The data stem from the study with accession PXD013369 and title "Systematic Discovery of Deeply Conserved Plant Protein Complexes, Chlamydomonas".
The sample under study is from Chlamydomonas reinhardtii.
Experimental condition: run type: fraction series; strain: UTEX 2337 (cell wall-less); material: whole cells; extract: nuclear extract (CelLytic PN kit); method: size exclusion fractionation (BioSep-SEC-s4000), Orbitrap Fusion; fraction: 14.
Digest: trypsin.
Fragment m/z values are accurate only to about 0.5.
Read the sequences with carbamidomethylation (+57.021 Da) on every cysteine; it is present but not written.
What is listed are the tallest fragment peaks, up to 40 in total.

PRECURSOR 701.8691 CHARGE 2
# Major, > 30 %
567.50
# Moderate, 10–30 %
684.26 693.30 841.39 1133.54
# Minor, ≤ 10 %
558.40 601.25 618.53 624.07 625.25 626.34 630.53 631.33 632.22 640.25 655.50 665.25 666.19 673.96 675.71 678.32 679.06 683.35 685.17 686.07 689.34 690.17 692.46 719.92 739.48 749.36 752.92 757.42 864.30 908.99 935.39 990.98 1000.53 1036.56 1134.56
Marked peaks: y_6 749.36 | y_7 +D 864.30 | y_10 +PTA 1133.54 | y_10^2+ 567.50 | y_10 13C 1134.56
Likeliest peptide: VGIPTADQDAIFR, 99%
Calculated monoisotopic mass: 1401.7252 Da; Error: -1.1 ppm; Share of listed intensity explained: 44%; Residues whose order the peaks leave open: V1-I3, P4-A6, Q8-R13